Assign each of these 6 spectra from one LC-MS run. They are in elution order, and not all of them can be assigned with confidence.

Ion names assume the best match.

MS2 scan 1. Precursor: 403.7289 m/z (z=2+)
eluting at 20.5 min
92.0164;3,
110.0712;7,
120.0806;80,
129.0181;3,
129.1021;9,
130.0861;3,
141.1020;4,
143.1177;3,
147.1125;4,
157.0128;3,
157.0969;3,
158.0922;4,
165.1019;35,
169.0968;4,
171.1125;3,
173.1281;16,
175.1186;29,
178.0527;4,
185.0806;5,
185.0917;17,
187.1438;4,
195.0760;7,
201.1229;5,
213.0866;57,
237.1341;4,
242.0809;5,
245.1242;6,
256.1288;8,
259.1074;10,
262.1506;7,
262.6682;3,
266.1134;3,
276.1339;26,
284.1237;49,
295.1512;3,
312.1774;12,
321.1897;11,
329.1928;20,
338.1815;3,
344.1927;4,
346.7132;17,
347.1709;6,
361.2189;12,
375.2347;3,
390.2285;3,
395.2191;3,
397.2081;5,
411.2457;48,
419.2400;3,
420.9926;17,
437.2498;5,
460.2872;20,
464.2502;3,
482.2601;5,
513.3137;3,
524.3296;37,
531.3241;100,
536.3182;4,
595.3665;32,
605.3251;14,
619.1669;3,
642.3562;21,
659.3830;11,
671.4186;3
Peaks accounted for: 175.1186 is y1, 262.1506 is y2, 361.2189 is y3, 460.2872 is y4, 531.3241 is y5, 659.3830 is y6, 276.1339 is b2, 347.1709 is b3, 158.0922 is y1-NH3, 245.1242 is y2-NH3, 344.1927 is y3-NH3, 513.3137 is y5-H2O, 642.3562 is y6-NH3, 321.1897 is y6-H2O++, 259.1074 is b2-NH3, 395.2191 is parent-NH3++, 143.1177 is int AV-CO, 171.1125 is int AV, 120.0806 is immonium F
Peptide candidates:
1) FQAVVSR [0.99]
Molecular formula: C36H59N11O10
Calculated mass: 805.4446 Da
Backbone bonds with an ion: 6 of 6

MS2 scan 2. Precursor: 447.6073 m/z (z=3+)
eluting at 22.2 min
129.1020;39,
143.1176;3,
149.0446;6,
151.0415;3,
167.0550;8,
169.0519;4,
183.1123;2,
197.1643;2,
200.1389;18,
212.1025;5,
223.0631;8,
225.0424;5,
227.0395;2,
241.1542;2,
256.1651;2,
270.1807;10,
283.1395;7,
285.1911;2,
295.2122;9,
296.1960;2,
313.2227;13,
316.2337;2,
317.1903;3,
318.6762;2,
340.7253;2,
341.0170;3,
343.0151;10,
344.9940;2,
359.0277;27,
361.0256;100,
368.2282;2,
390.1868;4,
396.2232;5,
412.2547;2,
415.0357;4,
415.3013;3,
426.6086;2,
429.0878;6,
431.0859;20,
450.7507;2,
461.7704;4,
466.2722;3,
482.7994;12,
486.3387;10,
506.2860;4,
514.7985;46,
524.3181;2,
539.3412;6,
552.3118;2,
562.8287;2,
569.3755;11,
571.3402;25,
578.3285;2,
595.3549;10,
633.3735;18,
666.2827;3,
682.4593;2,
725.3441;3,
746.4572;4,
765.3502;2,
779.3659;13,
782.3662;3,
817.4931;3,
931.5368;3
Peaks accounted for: 633.3735 is y5, 317.1903 is y5++, 746.4572 is y6, 817.4931 is y7, 931.5368 is y8, 466.2722 is y8++, 514.7985 is y9++, 571.3402 is y10++, 200.1389 is b2, 313.2227 is b3, 524.3181 is b5, 595.3549 is b6, 129.1020 is y1-H2O, 506.2860 is y9-NH3++, 562.8287 is y10-NH3++, 183.1123 is b2-NH3, 295.2122 is b3-H2O, 296.1960 is b3-NH3, 578.3285 is b6-NH3, 283.1395 is int PNA, 396.2232 is int LPNA
Peptide candidates:
1) AKLPNAIM[+57.0215]AVKK [0.50]
2) AKLPNAIMAVK[+57.0215]K [0.25]
Too few site-determining ions to place the modification firmly.

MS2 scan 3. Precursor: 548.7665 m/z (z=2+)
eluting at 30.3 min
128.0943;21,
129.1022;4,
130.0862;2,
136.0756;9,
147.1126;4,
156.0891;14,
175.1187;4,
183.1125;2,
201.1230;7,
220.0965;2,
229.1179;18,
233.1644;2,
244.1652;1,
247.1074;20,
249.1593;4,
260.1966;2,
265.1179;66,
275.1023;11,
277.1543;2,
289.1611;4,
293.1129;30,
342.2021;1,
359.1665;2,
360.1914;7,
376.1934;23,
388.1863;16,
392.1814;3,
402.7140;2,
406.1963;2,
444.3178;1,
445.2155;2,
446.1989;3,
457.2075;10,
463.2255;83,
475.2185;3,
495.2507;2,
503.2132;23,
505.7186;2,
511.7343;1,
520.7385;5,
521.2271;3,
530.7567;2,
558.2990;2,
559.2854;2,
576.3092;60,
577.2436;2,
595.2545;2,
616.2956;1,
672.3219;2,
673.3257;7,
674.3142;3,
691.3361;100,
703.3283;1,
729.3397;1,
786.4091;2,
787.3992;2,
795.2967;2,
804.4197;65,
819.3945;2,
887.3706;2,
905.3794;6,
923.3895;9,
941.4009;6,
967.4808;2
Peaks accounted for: 175.1187 is y1, 289.1611 is y2, 376.1934 is y3, 463.2255 is y4, 576.3092 is y5, 691.3361 is y6, 804.4197 is y7, 402.7140 is y7++, 967.4808 is y8, 293.1129 is b2, 406.1963 is b3, 521.2271 is b4, 359.1665 is y3-NH3, 445.2155 is y4-H2O, 446.1989 is y4-NH3, 558.2990 is y5-H2O, 559.2854 is y5-NH3, 673.3257 is y6-H2O, 674.3142 is y6-NH3, 786.4091 is y7-H2O, 787.3992 is y7-NH3, 275.1023 is b2-H2O, 388.1863 is b3-H2O, 503.2132 is b4-H2O, 616.2956 is b5-H2O, 703.3283 is b6-H2O, 905.3794 is b8-NH3, 265.1179 is a2, 183.1125 is int LS-H2O, 201.1230 is int LS, 229.1179 is int LD, 249.1593 is int YL-CO, 277.1543 is int YL, 342.2021 is int LDL, 392.1814 is int YLD, 136.0756 is immonium Y
Peptide candidates:
1) EYLDLSSNR [0.99]
Molecular formula: C46H73N13O18
Calculated mass: 1095.5197 Da
Backbone bonds with an ion: 8 of 8
Peptide ends: one end was not made by the enzyme

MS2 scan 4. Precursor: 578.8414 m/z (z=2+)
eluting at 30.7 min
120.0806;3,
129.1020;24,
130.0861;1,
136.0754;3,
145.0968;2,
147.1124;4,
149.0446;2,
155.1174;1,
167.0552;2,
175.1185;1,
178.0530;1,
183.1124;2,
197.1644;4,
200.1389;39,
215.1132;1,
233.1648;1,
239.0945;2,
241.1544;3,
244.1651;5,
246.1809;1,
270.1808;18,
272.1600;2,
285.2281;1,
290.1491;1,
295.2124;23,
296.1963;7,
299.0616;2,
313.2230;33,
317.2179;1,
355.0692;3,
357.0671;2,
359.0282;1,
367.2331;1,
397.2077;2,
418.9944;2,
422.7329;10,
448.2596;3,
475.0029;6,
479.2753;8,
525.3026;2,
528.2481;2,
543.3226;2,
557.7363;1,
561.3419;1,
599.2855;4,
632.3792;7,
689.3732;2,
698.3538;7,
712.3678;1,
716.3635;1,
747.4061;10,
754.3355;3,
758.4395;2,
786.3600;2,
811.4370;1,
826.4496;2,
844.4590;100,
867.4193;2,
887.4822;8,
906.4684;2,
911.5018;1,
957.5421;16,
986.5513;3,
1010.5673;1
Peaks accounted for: 147.1124 is y1, 246.1809 is y2, 317.2179 is y3, 448.2596 is y4, 561.3419 is y5, 632.3792 is y6, 747.4061 is y7, 844.4590 is y8, 422.7329 is y8++, 957.5421 is y9, 479.2753 is y9++, 543.3226 is y10++, 200.1389 is b2, 313.2230 is b3, 525.3026 is b5, 911.5018 is b9, 1010.5673 is b10, 129.1020 is y1-H2O, 130.0861 is y1-NH3, 183.1124 is b2-NH3, 295.2124 is b3-H2O, 296.1963 is b3-NH3, 285.2281 is a3, 397.2077 is int LPN[+0.9840]A, 528.2481 is int PN[+0.9840]AIM, 599.2855 is int PN[+0.9840]AIMA
Peptide candidates:
1) AKLPN[+0.9840]AIMAVK [0.99]
Molecular formula: C52H93N13O14S
Calculated mass: 1155.6686 Da
Backbone bonds with an ion: 10 of 10

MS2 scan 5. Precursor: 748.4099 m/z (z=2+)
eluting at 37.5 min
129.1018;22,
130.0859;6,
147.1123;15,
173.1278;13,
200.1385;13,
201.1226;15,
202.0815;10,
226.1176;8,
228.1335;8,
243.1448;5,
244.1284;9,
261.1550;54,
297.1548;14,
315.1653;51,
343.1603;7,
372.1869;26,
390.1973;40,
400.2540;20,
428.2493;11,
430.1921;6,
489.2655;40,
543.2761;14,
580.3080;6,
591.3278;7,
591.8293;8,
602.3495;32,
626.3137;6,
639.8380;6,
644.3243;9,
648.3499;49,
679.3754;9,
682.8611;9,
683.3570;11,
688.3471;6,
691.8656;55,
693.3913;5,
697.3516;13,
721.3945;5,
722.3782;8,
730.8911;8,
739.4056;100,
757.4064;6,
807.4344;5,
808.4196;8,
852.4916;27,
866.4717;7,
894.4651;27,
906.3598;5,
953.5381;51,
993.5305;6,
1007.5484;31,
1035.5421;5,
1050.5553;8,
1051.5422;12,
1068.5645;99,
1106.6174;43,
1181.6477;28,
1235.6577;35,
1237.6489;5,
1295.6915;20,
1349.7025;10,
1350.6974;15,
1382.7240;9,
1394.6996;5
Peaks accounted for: 147.1123 is y1, 261.1550 is y2, 390.1973 is y3, 489.2655 is y4, 602.3495 is y5, 739.4056 is y6, 852.4916 is y7, 953.5381 is y8, 1068.5645 is y9, 1181.6477 is y10, 591.3278 is y10++, 1295.6915 is y11, 648.3499 is y11++, 1382.7240 is y12, 691.8656 is y12++, 201.1226 is b2, 315.1653 is b3, 428.2493 is b4, 543.2761 is b5, 644.3243 is b6, 757.4064 is b7, 894.4651 is b8, 1007.5484 is b9, 1106.6174 is b10, 1235.6577 is b11, 1349.7025 is b12, 129.1018 is y1-H2O, 130.0859 is y1-NH3, 243.1448 is y2-H2O, 244.1284 is y2-NH3, 372.1869 is y3-H2O, 721.3945 is y6-H2O, 722.3782 is y6-NH3, 1050.5553 is y9-H2O, 1051.5422 is y9-NH3, 639.8380 is y11-NH3++, 682.8611 is y12-H2O++, 683.3570 is y12-NH3++, 297.1548 is b3-H2O, 626.3137 is b6-H2O, 173.1278 is a2, 400.2540 is a4, 866.4717 is a8, 200.1385 is int NL-CO, 202.0815 is int SN, 228.1335 is int NL, 343.1603 is int NLD, 430.1921 is int SNLD, 591.8293 is y10++ M+1, 1350.6974 is b12 M+1
Peptide candidates:
1) LSNLDTLHLVENK [0.99]
Molecular formula: C65H110N18O22
Calculated mass: 1494.8042 Da
Backbone bonds with an ion: 12 of 12
Peptide ends: one end was not made by the enzyme

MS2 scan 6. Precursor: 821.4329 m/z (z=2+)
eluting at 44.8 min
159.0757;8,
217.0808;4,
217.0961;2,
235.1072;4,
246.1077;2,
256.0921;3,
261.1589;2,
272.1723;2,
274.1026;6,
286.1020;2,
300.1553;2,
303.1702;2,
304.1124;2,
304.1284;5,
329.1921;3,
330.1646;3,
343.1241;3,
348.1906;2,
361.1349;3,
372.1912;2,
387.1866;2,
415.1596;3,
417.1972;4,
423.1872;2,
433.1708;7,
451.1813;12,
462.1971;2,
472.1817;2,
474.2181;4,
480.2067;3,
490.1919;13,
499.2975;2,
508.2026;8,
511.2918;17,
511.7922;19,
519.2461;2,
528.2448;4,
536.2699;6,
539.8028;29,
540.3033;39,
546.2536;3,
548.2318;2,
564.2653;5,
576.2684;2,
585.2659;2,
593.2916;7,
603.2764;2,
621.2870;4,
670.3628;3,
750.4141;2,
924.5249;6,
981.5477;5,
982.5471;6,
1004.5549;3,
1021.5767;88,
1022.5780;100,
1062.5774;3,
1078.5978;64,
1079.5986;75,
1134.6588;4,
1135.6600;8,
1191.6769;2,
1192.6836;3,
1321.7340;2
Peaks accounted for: 272.1723 is y2, 499.2975 is y4, 924.5249 is y8, 1021.5767 is y9, 511.2918 is y9++, 1134.6588 is y10, 235.1072 is b2, 508.2026 is b4, 621.2870 is b5, 1004.5549 is y9-NH3, 217.0961 is b2-H2O, 304.1284 is b3-H2O, 490.1919 is b4-H2O, 603.2764 is b5-H2O, 480.2067 is a4, 593.2916 is a5, 343.1241 is int SSE[+57.0215]-H2O, 361.1349 is int SSE[+57.0215], 387.1866 is int SE[+57.0215]I, 474.2181 is int SSE[+57.0215]I, 511.7922 is y9++ M+1, 1022.5780 is y9 M+1
Peptide candidates:
1) FSSE[+57.0215]IPPTLNNLPR [0.40]

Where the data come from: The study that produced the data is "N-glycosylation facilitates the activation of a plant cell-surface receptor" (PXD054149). Sample organism: Arabidopsis thaliana. Sample conditions: material: seedlings, MIK2-HA gel band; genotype: 35S::MIK2-HA overexpression; time: 2 weeks; medium: 1/2 MS plates; extract: anti-HA immunoprecipitation, in-gel trypsin digest. The protease used was trypsin. Data were collected with HCD fragmentation on Orbitrap Fusion Lumos.